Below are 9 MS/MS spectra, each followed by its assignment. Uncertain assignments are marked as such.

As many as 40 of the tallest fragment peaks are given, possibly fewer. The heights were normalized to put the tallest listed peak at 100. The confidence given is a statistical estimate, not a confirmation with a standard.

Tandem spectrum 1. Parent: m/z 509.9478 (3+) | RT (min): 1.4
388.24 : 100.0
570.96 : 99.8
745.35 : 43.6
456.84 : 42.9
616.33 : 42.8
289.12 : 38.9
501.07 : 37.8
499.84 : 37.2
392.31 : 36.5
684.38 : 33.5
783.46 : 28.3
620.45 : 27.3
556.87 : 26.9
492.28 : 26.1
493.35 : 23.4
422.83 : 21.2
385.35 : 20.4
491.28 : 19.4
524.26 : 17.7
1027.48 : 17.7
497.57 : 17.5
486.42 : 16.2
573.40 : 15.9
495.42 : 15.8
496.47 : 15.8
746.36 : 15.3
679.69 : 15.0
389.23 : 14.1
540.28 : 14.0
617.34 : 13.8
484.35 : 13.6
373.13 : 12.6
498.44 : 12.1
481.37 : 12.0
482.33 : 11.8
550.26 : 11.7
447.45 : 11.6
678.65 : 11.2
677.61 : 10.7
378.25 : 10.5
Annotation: 289.12 (y2) | 373.13 (y6 2+) | 388.24 (y3) | 389.23 (y3 M+1) | 392.31 (b7 2+) | 422.83 (y7 2+) | 456.84 (b8 2+) | 484.35 (b4 or y4-NH3) | 570.96 (b10 2+) | 616.33 (y5) | 617.34 (y5 M+1) | 620.45 (b11 2+) | 677.61 (b12 2+) | 684.38 (b6) | 745.35 (y6) | 746.36 (y6 M+1) | 783.46 (b7) | 1027.48 (b9)
Match: [Acetyl]-AKLESLVEDLVNR
Confidence: 75%

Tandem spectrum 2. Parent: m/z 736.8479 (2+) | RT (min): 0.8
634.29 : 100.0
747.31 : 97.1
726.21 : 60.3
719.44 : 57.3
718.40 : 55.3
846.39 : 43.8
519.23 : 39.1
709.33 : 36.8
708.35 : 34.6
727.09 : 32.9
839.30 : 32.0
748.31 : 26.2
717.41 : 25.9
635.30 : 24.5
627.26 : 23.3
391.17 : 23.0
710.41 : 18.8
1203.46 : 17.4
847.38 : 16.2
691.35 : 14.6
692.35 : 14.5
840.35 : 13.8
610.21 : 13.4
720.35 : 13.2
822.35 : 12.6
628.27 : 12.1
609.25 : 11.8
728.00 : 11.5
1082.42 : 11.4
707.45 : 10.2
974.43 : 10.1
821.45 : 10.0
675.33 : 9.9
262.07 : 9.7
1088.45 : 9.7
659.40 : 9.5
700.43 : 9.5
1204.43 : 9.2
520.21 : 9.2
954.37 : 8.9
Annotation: 262.07 (y2) | 391.17 (y3) | 519.23 (y5) | 520.21 (y5 M+1) | 609.25 (b5-H2O) | 610.21 (b5-NH3) | 627.26 (b5) | 628.27 (b5 M+1) | 634.29 (y6) | 635.30 (y6 M+1) | 659.40 (y12 2+) | 708.35 (b6-H2O) | 709.33 (b6-NH3) | 710.41 (b6-NH3 M+1) | 726.21 (b6) | 727.09 (b6 M+1) | 747.31 (y7) | 748.31 (y7 M+1) | 821.45 (b7-H2O) | 822.35 (b7-NH3) | 839.30 (b7) | 840.35 (b7 M+1) | 846.39 (y8) | 847.38 (y8 M+1) | 954.37 (b8) | 974.43 (y9) | 1082.42 (b10) | 1088.45 (y10) | 1203.46 (y11) | 1204.43 (y11 M+1)
Match: [Acetyl]-INDNQVIDGAESR
Confidence: 55%

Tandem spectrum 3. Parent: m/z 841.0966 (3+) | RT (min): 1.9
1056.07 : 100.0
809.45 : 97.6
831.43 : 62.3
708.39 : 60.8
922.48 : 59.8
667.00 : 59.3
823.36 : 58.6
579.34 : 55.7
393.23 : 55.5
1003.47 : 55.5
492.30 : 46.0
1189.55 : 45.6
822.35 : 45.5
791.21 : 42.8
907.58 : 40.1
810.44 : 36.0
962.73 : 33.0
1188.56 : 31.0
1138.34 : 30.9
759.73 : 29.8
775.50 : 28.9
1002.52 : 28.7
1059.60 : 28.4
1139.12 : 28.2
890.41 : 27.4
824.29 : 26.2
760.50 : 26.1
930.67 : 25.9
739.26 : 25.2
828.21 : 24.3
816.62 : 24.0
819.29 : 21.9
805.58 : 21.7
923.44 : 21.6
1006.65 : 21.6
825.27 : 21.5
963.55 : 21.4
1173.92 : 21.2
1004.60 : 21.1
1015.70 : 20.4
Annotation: 393.23 (y3) | 492.30 (y4) | 579.34 (y5) | 667.00 (y12 2+) | 708.39 (y6) | 775.50 (b7) | 809.45 (y7) | 810.44 (y7 M+1) | 816.62 (y15 2+) | 890.41 (b8) | 907.58 (b17 2+) | 922.48 (y8) | 923.44 (y8 M+1) | 930.67 (y17 2+) | 1003.47 (b9) | 1004.60 (b9 M+1) | 1006.65 (b19-H2O 2+) | 1015.70 (b19 2+) | 1056.07 (b20-H2O 2+) | 1138.34 (b21 2+) | 1173.92 (b22 2+) | 1189.55 (b11)
Match: WTSQ[Deamidated]SALDLGEPLSLITESVFAR
Confidence: 75%
Close rivals: WTSQSALDLGEPLSLITESVFAR isolated at M+1 (prob. 15%)
Either deamidation, or the instrument picked a heavier isotope.

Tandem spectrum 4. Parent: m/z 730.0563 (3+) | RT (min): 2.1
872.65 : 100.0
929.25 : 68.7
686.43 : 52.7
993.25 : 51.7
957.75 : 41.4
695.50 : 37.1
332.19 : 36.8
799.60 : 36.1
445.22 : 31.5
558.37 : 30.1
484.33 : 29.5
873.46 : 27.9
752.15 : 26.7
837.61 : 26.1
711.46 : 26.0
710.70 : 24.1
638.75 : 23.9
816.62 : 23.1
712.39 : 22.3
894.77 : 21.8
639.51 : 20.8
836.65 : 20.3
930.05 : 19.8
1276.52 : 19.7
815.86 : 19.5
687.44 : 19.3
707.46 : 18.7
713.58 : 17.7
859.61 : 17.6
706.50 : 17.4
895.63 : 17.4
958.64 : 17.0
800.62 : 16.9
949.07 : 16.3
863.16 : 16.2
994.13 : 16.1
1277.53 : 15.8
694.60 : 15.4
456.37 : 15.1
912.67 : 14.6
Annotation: 332.19 (y4) | 445.22 (y5) | 558.37 (y6) | 638.75 (b11 2+) | 686.43 (y7) | 687.44 (y7 M+1) | 695.50 (b12 2+) | 752.15 (b13 2+) | 799.60 (y8) | 800.62 (y8 M+1) | 815.86 (b14 2+) | 872.65 (b15 2+) | 912.67 (y9) | 929.25 (b16 2+) | 957.75 (b17 2+) | 993.25 (b18 2+) | 1276.52 (b11) | 1277.53 (b11 M+1)
Match: [Acetyl]-TYDIYHGALAELIQLLGAGK
Confidence: 25%

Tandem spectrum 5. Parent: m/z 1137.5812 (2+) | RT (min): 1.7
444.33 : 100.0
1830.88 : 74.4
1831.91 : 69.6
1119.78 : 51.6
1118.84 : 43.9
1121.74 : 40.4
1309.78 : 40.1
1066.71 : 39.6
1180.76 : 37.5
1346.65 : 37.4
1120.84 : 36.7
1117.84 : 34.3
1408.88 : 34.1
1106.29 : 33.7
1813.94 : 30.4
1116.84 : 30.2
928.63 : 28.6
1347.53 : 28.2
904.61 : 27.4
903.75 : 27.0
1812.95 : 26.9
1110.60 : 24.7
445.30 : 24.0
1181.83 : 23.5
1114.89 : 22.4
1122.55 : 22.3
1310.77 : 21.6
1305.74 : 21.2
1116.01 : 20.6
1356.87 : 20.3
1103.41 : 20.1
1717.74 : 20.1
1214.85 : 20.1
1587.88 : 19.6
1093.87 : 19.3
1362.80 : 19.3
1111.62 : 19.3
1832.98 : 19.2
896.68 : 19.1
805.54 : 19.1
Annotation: 444.33 (y4) | 445.30 (y4 M+1) | 1066.71 (y10) | 1180.76 (y11) | 1181.83 (y11 M+1) | 1305.74 (b11) | 1309.78 (y12) | 1310.77 (y12 M+1) | 1408.88 (y13) | 1587.88 (b14-NH3) | 1717.74 (b15) | 1812.95 (b16-H2O) | 1813.94 (b16-H2O M+1) | 1830.88 (b16) | 1831.91 (b16 M+1)
Match: IN[Deamidated]TQC[Carbamidomethyl]TFVENPLDALIPSLK
Confidence: 45%
Close rivals: INTQ[Deamidated]C[Carbamidomethyl]TFVENPLDALIPSLK (prob. 40%)
The site of the modification is ambiguous.

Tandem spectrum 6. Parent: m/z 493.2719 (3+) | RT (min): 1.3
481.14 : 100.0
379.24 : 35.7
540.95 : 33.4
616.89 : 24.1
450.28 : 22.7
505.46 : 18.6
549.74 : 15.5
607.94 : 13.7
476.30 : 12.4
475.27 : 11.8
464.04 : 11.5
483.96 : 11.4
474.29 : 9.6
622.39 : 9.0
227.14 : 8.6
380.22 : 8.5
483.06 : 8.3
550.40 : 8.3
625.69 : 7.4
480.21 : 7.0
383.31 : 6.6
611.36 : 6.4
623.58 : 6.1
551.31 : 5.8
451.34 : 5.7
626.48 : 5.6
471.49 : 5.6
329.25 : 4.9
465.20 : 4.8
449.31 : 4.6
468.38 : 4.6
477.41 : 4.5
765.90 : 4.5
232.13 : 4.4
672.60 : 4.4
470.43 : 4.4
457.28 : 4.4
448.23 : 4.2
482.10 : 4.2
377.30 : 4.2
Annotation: 227.14 (b2) | 232.13 (y2) | 377.30 (y7 2+) | 379.24 (y3) | 380.22 (y3 M+1) | 383.31 (b4) | 450.28 (y4) | 451.34 (y4 M+1) | 464.04 (b9 2+) | 468.38 (a5) | 505.46 (b10-H2O 2+) | 540.95 (b11-H2O 2+) | 549.74 (b11 2+) | 611.36 (b6) | 616.89 (y12-H2O 2+)
Match: IIGVLDIDSTAFGR isolated at M+1
Confidence: 99%
Matched intensity: 44% | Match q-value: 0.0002 | Residues the ladder does not order: G3-V4, L5-D6, D8-S9, G13-R14

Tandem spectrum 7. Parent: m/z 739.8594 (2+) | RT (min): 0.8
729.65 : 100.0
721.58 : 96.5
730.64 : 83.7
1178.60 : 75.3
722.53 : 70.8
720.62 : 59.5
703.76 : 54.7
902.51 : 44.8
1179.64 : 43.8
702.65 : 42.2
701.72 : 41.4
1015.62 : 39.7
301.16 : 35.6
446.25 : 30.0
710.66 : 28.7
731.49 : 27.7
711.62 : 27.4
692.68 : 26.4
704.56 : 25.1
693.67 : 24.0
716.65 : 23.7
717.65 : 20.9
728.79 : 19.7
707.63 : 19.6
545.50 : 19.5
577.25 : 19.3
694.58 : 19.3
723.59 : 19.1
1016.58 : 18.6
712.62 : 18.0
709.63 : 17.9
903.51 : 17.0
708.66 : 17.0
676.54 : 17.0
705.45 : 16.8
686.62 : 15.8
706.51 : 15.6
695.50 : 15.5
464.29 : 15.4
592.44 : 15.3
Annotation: 301.16 (b2) | 446.25 (b3-H2O) | 464.29 (b3) | 545.50 (y5) | 577.25 (b4) | 902.51 (y9) | 903.51 (y9 M+1) | 1015.62 (y10) | 1016.58 (y10 M+1) | 1178.60 (y11) | 1179.64 (y11 M+1)
Match: HYYLGNADE[Methyl]IAAK
Confidence: 35%

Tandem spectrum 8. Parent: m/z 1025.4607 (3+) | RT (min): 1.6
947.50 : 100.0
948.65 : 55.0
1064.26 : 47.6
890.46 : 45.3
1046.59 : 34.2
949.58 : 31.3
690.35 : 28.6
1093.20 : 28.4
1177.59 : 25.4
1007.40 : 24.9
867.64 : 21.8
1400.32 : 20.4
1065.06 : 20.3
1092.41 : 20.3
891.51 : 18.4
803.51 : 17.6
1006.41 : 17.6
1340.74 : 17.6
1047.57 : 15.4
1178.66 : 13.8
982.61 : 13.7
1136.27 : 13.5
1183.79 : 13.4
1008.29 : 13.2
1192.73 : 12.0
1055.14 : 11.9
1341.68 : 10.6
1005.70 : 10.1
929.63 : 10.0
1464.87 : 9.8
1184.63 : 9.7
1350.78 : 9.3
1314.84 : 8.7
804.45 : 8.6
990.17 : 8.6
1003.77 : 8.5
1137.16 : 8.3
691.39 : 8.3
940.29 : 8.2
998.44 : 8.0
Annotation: 690.35 (y6) | 691.39 (y6 M+1) | 803.51 (y7) | 804.45 (y7 M+1) | 867.64 (b15 2+) | 890.46 (y8) | 891.51 (y8 M+1) | 947.50 (y9) | 948.65 (y9 M+1) | 1006.41 (y26 3+ or b17-NH3 2+) | 1046.59 (y10) | 1047.57 (y10 M+1) | 1055.14 (b18-H2O 2+) | 1064.26 (b18 2+) | 1092.41 (b19 2+) | 1136.27 (b20 2+) | 1177.59 (y11) | 1178.66 (y11 M+1) | 1183.79 (b21-H2O 2+) | 1192.73 (b21 2+) | 1314.84 (b23 2+) | 1340.74 (y12) | 1341.68 (y12 M+1)
Match: GIM[Oxidation]EGEYDHLPEQAFYMVGSIDEAVEK isolated at M+1
Confidence: 85%
Matched intensity: 70% | Residues the ladder does not order: G1-F15, D22-E23, A24-K27

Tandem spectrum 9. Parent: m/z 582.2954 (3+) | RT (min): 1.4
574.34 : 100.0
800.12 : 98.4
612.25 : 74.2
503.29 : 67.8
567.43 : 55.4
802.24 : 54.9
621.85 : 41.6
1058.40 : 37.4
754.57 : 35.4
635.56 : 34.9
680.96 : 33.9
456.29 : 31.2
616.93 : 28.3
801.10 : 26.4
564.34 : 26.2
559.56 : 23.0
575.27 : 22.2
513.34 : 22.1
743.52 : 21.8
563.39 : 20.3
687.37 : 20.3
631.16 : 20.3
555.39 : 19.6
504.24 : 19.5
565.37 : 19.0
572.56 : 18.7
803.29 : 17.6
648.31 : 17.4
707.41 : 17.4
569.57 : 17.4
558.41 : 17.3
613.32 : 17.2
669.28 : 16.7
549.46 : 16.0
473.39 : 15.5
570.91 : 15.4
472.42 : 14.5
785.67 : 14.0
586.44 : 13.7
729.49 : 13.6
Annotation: 472.42 (b10 2+) | 473.39 (y8 2+) | 503.29 (y4) | 504.24 (y4 M+1) | 513.34 (b6) | 567.43 (y10 2+) | 574.34 (y5) | 575.27 (y5 M+1) | 586.44 (b12 2+) | 612.25 (b7) | 613.32 (b7 M+1) | 616.93 (y11 2+) | 621.85 (b13 2+) | 669.28 (b8) | 687.37 (y6) | 743.52 (b15 2+) | 800.12 (b16 2+) | 802.24 (y7 or y15 2+) | 1058.40 (b11)
Match: AAGAELVGME[Methyl]DLADQIK
Confidence: 85%
Matched intensity: 62% | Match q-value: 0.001 | Residues the ladder does not order: A1-L6, D14-Q15

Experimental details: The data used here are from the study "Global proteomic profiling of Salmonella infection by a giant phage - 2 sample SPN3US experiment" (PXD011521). The protease used was trypsin. The instrument in this experiment was LTQ Orbitrap Velos. Fragment m/z values are accurate only to about 0.5.